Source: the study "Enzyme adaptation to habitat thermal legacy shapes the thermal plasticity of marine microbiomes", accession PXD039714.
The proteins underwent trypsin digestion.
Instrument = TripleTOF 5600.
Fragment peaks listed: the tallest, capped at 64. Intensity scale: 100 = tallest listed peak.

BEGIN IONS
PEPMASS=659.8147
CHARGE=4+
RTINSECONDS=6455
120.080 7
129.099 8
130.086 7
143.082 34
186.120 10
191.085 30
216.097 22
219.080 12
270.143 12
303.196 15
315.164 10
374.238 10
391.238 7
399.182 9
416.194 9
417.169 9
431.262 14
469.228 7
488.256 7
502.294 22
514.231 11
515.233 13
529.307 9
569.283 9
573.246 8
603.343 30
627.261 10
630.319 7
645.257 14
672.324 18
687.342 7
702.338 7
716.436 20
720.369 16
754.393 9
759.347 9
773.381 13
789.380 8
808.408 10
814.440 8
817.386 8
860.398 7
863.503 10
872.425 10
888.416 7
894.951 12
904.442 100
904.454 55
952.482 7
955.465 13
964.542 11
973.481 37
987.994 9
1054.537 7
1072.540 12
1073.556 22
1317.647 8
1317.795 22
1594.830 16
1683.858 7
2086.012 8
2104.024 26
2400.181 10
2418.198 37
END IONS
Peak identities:
| m/z | ion |
|---|---|
| 120.080 | Imm-F |
| 130.086 | y1-NH3 |
| 191.085 | a2 |
| 219.080 | b2 |
| 315.164 | TNV internal |
| 374.238 | y4 |
| 431.262 | y5 |
| 502.294 | y6 |
| 515.233 | b5-H2O |
| 603.343 | y7 |
| 645.257 | b6-NH3 |
| 716.436 | y8 |
| 754.393 | y15++ |
| 863.503 | y9 |
| 894.951 | y18++ |
| 952.482 | y19++ |
| 964.542 | y10 |
| 987.994 | y20++ |
| 1594.830 | y16 |
| 2086.012 | y21-H2O |
| 2104.024 | y21 |
| 2400.181 | y24-H2O |
| 2418.198 | y24 |
Proposed sequence: SMTNVEADGHSGRDQSTFLTAGAGVK
Probability correct: 0.99
Elemental formula: C108H174N34O41S
Calculated mass: 2635.2296 Da
Explained intensity: 36%
Bond coverage: 14 of 25
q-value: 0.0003
Stretches of unproven order: S1-M2, T3-V5, G9-H10, G12-S16, A23-K26